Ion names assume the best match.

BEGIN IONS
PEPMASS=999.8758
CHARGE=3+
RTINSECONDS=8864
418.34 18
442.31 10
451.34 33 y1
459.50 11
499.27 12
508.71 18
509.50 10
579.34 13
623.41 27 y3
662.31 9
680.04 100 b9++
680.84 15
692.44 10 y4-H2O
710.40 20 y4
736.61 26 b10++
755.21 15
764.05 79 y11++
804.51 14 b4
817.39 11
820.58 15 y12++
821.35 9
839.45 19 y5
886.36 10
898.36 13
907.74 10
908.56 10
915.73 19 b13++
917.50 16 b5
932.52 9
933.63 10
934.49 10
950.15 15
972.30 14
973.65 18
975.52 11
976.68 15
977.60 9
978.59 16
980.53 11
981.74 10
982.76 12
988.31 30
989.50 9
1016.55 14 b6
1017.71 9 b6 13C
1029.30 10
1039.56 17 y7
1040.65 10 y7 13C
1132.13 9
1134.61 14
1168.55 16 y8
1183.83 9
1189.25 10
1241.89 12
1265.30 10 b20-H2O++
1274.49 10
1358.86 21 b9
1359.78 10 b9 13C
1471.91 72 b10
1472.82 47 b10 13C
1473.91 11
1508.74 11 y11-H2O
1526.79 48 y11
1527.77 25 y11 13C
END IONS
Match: [+304.2071]-QEEILVDNLLPNFESLESN[+0.9840]GK[+304.2071], probability 0.95
Modified residues: a TMTpro tag on the N-terminus, deamidation on N19 and a TMTpro tag on K21
Calculated monoisotopic mass: 2996.5839 Da
Explained intensity: 59%
Backbone bonds with an ion: 11 of 20
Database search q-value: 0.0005
Protein: Protein FAM135A (FAM135A, Q9P2D6)
Position in protein: 684-704
Taxon: Homo sapiens
Residues the ladder does not order: Q1-I4, D7-L9, P11-F13, S15-L16, N19-G20

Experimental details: In terms of species, the sample is from Homo sapiens. Sample conditions: strain: HEK293A; material: cells; extract: streptavidin pulldown of biotinylated proteins; multiplexed conditions: Galphaq(Q209L)-TurboID, Galphaq(wild type)-TurboID, TurboID-CaaX control. The proteins underwent trypsin digestion. Acquisition details: instrument Orbitrap Fusion, fragmentation CID. Low-resolution MS/MS; allow 0.5 m/z on fragment masses.